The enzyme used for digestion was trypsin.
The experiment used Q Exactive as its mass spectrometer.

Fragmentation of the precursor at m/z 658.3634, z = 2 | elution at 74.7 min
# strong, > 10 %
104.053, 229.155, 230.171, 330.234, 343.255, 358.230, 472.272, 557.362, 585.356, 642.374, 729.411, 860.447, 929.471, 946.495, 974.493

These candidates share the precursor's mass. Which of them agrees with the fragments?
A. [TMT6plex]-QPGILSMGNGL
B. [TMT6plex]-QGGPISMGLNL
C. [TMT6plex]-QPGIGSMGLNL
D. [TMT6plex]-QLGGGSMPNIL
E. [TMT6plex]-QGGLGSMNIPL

E = [TMT6plex]-QGGLGSMNIPL. b and y ions matched to peaks: 1 for A, 2 for B, 1 for C, 5 for D and 8 for E.

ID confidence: 99%
Assigned peaks: 229.16 = y2, 358.23 = b1, 472.27 = b3, 585.36 = b4, 642.37 = b5, 729.41 = b6, 860.45 = b7, 974.49 = b8, 330.23 = a1, 557.36 = a4, 946.50 = a8, 104.05 = Imm-M, 230.17 = whole tag